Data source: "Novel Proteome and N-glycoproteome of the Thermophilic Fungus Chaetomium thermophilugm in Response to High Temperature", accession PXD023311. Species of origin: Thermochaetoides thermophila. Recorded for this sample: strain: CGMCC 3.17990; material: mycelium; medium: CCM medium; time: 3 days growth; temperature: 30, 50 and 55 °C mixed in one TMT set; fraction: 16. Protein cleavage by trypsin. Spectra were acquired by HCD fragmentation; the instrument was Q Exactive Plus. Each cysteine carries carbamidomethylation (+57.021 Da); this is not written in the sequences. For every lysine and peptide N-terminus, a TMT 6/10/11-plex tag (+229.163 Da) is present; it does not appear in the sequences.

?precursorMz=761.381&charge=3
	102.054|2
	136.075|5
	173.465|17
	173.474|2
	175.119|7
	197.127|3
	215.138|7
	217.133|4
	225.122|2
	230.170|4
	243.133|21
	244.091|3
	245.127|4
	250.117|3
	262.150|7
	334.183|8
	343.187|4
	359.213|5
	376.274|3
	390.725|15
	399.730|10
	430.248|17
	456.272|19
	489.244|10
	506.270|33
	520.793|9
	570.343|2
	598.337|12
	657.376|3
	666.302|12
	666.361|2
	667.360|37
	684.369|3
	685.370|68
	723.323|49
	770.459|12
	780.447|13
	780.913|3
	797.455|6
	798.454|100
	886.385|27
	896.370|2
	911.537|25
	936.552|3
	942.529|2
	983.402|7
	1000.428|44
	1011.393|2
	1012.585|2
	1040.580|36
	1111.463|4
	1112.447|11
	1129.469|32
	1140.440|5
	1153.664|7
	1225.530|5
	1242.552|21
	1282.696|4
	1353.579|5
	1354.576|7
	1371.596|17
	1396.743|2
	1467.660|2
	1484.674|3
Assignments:
* 175.12 = y1
* 262.15 = y2
* 506.27 = y4
* 666.30 = y5
* 723.32 = y6
* 886.39 = y7
* 1000.43 = y8
* 1129.47 = y9
* 1242.55 = y10
* 1371.60 = y11
* 1484.67 = y12
* 359.21 = b1
* 430.25 = b2
* 598.34 = b4
* 685.37 = b5
* 798.45 = b6
* 911.54 = b7
* 1040.58 = b8
* 1153.66 = b9
* 1282.70 = b10
* 1396.74 = b11
* 245.13 = y2-NH3
* 489.24 = y4-NH3
* 983.40 = y8-NH3
* 1111.46 = y9-H2O
* 1112.45 = y9-NH3
* 1225.53 = y10-NH3
* 1353.58 = y11-H2O
* 1354.58 = y11-NH3
* 1467.66 = y12-NH3
* 667.36 = b5-H2O
* 780.45 = b6-H2O
* 570.34 = a4
* 657.38 = a5
* 770.46 = a6
* 1012.59 = a8
* 215.14 = int(IE-CO)
* 225.12 = int(IE-H2O)
* 243.13 = int(IE)
* 244.09 = int(EN)
* 102.05 = immonium E
* 136.08 = immonium Y
* 230.17 = intact tag
Proposed sequence: EAPASIIELENYGCPFSR
Confidence: 99%
Alternative assignments: none
Modifications: only the fixed ones | Molecular formula: C98[13C]4H157N24[15N]O32S | Monoisotopic mass: 2281.1252 Da | Intensity explained: 85% | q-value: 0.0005 | Precursor neutral mass: 2281.121 Da